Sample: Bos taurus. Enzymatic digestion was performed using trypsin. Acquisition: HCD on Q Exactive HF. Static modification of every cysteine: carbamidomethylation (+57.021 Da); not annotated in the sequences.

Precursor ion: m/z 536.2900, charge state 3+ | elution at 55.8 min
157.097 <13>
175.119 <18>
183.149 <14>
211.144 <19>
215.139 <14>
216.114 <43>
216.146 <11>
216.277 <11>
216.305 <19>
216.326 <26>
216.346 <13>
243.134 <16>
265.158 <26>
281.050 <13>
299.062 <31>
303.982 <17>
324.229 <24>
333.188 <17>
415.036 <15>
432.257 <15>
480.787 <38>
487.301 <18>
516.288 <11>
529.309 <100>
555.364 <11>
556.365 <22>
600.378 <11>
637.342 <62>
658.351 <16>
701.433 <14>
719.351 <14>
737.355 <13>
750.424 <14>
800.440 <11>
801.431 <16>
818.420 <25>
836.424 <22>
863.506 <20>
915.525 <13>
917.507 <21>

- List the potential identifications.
  ENGVHSLVIEPVSAR
Conf.: 99%

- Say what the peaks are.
  175.12 [y1], 333.19 [y3], 432.26 [y4], 529.31 [y5], 265.16 [y5++], 658.35 [y6], 737.36 [b7], 836.42 [b8], 719.35 [b7-H2O], 818.42 [b8-H2O]

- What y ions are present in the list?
  y1, y3, y4, y5 and y6.